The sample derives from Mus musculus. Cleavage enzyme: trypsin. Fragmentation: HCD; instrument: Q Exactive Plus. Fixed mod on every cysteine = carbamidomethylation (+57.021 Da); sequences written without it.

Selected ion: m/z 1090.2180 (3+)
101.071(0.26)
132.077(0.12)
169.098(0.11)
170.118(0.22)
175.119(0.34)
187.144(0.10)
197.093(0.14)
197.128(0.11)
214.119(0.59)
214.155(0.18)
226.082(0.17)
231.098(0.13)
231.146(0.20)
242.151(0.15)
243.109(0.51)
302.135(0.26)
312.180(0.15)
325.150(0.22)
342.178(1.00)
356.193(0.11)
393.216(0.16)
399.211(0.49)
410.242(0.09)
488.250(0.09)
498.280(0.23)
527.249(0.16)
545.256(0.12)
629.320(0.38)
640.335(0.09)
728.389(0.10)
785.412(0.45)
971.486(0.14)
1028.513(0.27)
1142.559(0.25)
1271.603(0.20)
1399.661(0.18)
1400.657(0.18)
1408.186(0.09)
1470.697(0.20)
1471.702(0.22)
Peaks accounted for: 175.119 = y1, 312.180 = y2, 399.211 = y3, 498.280 = y4, 629.320 = y5, 728.389 = y6, 785.412 = y7, 214.119 = b2, 342.178 = b3, 197.093 = b2-NH3, 325.150 = b3-NH3, 214.155 = internal QI-CO, 231.098 = internal TE, 242.151 = internal QI, 243.109 = internal NQ, 302.135 = internal TEA, 356.193 = internal NQI, 101.071 = immonium Q
Ranked matches:
1) VNQIGSVTEAIQACK(but)LAQENGW(ox)GVMVSHR (confidence 40%)
2) something else (confidence 60%)
Precursor neutral mass: 3267.632 Da